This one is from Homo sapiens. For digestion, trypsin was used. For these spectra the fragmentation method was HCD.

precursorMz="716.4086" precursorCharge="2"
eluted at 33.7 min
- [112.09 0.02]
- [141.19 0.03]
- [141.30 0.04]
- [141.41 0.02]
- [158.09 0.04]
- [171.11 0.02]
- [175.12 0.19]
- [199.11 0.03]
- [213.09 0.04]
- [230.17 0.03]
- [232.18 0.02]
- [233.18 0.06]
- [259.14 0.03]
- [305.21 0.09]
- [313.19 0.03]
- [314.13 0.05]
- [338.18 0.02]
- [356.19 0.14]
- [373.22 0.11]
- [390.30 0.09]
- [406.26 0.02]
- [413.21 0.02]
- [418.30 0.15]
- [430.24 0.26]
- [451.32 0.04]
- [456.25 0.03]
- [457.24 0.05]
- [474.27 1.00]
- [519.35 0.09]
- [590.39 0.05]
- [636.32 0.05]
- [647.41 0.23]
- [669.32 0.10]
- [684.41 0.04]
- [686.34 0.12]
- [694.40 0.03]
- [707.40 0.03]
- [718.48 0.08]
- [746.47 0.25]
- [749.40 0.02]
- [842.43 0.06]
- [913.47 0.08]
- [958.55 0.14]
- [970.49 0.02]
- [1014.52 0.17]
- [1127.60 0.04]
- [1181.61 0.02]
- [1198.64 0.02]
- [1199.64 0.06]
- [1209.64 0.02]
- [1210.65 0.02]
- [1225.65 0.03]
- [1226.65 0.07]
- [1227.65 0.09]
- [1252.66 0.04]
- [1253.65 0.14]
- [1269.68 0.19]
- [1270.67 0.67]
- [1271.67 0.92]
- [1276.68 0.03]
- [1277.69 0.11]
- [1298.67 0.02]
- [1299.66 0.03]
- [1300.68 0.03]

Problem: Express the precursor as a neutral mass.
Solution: 1430.803 Da, calculated as (m/z − 1.00728) × 2.

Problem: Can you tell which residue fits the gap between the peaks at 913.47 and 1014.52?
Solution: Taking the difference yields 101.05, in agreement with threonine (T), residue mass 101.05.

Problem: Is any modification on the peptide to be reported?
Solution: Affirmative: a TMTpro tag on the N-terminus.

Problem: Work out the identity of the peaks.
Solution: immonium R-NH3 at 112.09; y1-NH3 at 158.09; TP-CO internal at 171.11; y1 at 175.12; TP internal at 199.11; PD internal at 213.09; y2-NH3 at 259.14; tag ion at 305.21; PDT internal at 314.13; y3-NH3 at 356.19; y3 at 373.22; a1 at 390.30; y8-NH3++ at 413.21; b1 at 418.30; y4-H2O at 456.25; y9++ at 457.24; y4 at 474.27; b2 at 519.35; b3 at 590.39; b4 at 647.41; y6-NH3 at 669.32; y6 at 686.34; parent-H2O++ at 707.40; a5 at 718.48; b5 at 746.47; y8 at 842.43; y9 at 913.47; b7 at 958.55; y10 at 1014.52

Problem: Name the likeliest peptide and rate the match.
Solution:
- (+304.21)-LTAGVPDTPTR | very high

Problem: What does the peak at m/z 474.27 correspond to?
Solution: Ion y4 is the peak at m/z 474.27: the last 4 residues (TPTR), charge 1+.